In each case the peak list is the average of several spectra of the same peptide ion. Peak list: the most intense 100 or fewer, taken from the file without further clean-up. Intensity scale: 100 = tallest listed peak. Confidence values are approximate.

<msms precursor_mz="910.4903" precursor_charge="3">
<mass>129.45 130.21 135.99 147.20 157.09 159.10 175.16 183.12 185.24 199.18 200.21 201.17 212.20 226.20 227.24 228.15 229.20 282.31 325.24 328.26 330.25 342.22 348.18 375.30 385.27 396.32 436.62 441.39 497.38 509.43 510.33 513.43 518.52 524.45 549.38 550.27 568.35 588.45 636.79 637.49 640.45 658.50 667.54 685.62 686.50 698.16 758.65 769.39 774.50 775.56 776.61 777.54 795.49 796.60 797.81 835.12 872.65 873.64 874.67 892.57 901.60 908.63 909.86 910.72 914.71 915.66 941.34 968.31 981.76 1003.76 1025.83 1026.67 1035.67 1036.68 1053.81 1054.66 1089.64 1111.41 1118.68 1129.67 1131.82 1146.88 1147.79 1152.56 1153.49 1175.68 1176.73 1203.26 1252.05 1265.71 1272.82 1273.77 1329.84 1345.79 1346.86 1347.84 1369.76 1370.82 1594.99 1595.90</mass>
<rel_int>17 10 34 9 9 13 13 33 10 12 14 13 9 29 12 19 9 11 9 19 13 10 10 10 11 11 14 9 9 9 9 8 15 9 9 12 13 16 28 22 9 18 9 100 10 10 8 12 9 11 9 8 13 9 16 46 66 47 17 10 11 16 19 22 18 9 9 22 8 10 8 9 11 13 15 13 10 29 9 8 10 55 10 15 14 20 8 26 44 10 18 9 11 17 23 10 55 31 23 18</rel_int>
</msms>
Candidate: GGIPLANGDVQLPKPPPWAYPLWSR
ID confidence: secure, 99%
Mods: none
Formula: C130H193N33O32
Theoretical neutral mass: 2728.4489 Da
Backbone bonds with an ion: 14 of 24
Peak labels:
- 135.99: immonium Y
- 157.09: y1-H2O
- 159.10: immonium W
- 175.16: y1
- 200.21: a3
- 228.15: b3
- 325.24: b4
- 509.43: b6
- 568.35: b12++
- 588.45: y9++
- 658.50: y5
- 685.62: y11++
- 795.49: b9
- 835.12: y22+++
- 872.65: y23+++
- 892.57: y7
- 968.31: y16++
- 1025.83: y17++
- 1036.68: b20++
- 1111.41: y19++
- 1146.88: y20++
- 1175.68: y9
- 1176.73: y9 iso1
- 1203.26: y21++
- 1252.05: y22++
- 1272.82: y10
- 1273.77: y10 iso1
- 1369.76: y11
- 1370.82: y11 iso1
- 1594.99: y13
- 1595.90: y13 iso1

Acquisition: The sample was prepared from Zea mays. Fragmentation was carried out by HCD. Low-resolution MS/MS; allow 0.5 m/z on fragment masses.